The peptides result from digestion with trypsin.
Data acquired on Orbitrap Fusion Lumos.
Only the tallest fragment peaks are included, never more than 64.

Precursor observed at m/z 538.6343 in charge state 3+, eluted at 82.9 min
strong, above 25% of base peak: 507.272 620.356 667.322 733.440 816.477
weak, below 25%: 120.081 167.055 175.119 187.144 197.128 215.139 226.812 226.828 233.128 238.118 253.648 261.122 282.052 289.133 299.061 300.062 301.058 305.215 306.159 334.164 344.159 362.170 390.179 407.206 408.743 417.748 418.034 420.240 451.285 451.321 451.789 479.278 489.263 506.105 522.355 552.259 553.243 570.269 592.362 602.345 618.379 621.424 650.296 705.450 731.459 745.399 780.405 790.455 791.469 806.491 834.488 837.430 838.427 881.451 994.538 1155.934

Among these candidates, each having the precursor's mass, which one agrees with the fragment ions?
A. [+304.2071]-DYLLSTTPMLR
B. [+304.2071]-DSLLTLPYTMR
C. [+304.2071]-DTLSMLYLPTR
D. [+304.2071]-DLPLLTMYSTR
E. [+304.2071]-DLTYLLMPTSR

Answer B: [+304.2071]-DSLLTLPYTMR. Matched b and y ions per candidate: 2 for A, 14 for B, 2 for C, 2 for D and 2 for E.

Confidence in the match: near certain, 99%
Explained peaks: 175.119 (y1), 187.144 (internal-LT-CO), 197.128 (internal-LT-H2O), 215.139 (internal-LT), 233.128 (internal-PY-CO), 261.122 (internal-PY), 289.133 (y2-NH3), 305.215 (intact tag), 306.159 (y2), 334.164 (y5^2), 344.159 (internal-PYT-H2O), 362.170 (internal-PYT), 390.179 (y3-NH3), 407.206 (y3), 420.240 (b1), 479.278 (a2), 489.263 (b2-H2O), 507.272 (b2), 552.259 (y4-H2O), 553.243 (y4-NH3), 570.269 (y4), 592.362 (a3), 602.345 (b3-H2O), 620.356 (b3), 650.296 (y5-NH3), 667.322 (y5), 705.450 (a4), 733.440 (b4), 780.405 (y6), 806.491 (a5), 816.477 (b5-H2O), 834.488 (b5), 881.451 (y7), 994.538 (y8)